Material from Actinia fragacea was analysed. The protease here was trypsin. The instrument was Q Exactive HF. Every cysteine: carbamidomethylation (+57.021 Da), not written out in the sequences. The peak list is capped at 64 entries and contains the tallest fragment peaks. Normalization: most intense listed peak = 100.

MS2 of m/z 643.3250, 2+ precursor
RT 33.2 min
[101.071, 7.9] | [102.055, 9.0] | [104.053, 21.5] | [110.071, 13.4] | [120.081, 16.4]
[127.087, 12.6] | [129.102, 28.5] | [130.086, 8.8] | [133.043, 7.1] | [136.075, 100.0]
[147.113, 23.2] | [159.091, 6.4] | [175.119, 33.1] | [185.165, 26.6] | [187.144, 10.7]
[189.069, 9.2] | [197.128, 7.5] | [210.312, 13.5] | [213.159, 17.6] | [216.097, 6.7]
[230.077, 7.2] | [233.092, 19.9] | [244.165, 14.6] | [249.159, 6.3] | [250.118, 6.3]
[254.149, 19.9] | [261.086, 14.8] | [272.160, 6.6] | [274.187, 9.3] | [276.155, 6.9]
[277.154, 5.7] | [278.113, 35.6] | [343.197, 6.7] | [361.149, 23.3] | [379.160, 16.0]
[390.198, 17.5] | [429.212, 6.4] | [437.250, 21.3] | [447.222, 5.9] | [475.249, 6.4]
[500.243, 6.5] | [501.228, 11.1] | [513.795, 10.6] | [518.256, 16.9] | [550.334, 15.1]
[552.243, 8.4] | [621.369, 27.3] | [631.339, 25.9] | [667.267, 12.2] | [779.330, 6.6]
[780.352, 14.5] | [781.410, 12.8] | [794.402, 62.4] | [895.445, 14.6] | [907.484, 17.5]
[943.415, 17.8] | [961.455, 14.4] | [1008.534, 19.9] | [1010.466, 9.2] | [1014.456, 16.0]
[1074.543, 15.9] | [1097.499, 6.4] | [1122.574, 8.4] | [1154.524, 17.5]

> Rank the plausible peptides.
YNTIYLQNEK
Probability correct: 99%

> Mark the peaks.
  101.071 Q immonium
  102.055 E immonium
  129.102 y1-18
  130.086 y1-17
  136.075 Y immonium
  147.113 y1
  216.097 internal-NT
  249.159 internal-IY-28
  250.118 a2
  261.086 b2-17
  276.155 y2
  277.154 internal-IY
  278.113 b2
  361.149 b3-18
  379.160 b3
  390.198 y3
  500.243 y4-18
  501.228 y4-17
  518.256 y4
  631.339 y5
  794.402 y6
  907.484 y7
  1008.534 y8
  1122.574 y9
Likely co-fragmented peptide: MGSDNCALYVR (2+), giving y1 175.119, b2 189.069, y2 274.187, y3 437.250, y4 550.334, y5 621.369, y7 895.445, y8 1010.466, y9 1097.499, y10 1154.524